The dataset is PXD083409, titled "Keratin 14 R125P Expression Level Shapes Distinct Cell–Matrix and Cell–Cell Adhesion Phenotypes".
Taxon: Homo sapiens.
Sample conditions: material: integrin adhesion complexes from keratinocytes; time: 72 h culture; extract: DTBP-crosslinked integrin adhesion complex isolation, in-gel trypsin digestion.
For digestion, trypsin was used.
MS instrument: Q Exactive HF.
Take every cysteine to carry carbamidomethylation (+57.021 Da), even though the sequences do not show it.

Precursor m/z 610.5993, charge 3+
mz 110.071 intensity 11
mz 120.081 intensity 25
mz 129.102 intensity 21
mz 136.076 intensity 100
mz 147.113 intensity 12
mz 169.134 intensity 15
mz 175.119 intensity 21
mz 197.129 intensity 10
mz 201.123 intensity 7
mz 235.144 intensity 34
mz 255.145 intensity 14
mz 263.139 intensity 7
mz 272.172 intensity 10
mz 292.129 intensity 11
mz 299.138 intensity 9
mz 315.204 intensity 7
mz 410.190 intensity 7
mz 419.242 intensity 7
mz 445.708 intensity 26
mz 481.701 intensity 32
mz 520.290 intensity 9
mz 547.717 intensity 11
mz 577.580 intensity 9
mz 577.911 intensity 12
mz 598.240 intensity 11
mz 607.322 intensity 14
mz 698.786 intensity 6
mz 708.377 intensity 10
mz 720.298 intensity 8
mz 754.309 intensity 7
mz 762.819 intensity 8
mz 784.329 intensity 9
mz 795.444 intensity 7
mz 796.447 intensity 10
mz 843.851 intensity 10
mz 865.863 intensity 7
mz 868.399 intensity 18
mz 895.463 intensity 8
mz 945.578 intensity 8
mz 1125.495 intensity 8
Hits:
1. VYQYLAADCTSTFPR with a calcium ion in place of two protons (+37.947 Da) (unlocalised) (confidence 0.90)
Protein's organism: Homo sapiens
Fragment matches:
- imm. F, 120.08
- imm. Y, 136.08
- y1, 175.12
- a2, 235.14
- y2-NH3, 255.15
- b2, 263.14
- y2, 272.17
- int(YQ), 292.13
- y3, 419.24
- y4, 520.29
- y14+++, 577.58
- y14+++ isotope, 577.91
- y5, 607.32
- y6, 708.38
- y12++, 720.30
- y13++, 784.33
- y14++, 865.86
- y7, 868.40